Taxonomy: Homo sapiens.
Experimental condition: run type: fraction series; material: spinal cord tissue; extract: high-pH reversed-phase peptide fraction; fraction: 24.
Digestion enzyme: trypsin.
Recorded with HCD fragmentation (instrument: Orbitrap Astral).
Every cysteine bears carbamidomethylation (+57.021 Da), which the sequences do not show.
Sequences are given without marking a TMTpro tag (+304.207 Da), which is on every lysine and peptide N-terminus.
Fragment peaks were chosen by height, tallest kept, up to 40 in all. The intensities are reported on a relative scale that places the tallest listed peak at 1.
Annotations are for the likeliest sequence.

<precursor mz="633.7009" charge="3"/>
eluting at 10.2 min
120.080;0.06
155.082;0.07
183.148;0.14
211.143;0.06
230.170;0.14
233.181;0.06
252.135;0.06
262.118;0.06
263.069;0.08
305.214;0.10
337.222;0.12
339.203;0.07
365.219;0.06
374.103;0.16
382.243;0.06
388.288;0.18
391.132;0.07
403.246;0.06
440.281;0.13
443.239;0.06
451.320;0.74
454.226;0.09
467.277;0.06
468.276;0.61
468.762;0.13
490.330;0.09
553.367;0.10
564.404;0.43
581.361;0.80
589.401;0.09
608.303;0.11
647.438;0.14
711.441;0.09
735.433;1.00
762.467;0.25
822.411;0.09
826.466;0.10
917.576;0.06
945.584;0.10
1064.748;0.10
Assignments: internal-PG 155.08, internal-LP-CO 183.15, internal-LP 211.14, internal-PGP 252.14, internal-DM[Oxidation] 263.07, intact tag 305.21, internal-PLQ 339.20, internal-LPGP 365.22, a1 440.28, y1 451.32, internal-PLQD 454.23, b1 468.28, y5-H2O++ 468.76, a2 553.37, y2 564.40, b2 581.36, internal-PGPLQD 608.30, y3-CH4SO 647.44, y3 711.44, b4 735.43, y4-CH4SO 762.47, y4 826.47
Call: YLPGPLQDM[Oxidation]LK
Conf.: near certain, 99%
Calculated monoisotopic mass: 1898.0833 Da
Error: -1.3 ppm
Intensity explained: 77%
From protein: Complexin-1 (CPLX1, O14810)
Protein positions: 123-133
Organism: Homo sapiens
Precursor neutral mass: 1898.081 Da
Order not fixed by the main ion series: P3-G4, P5-Q7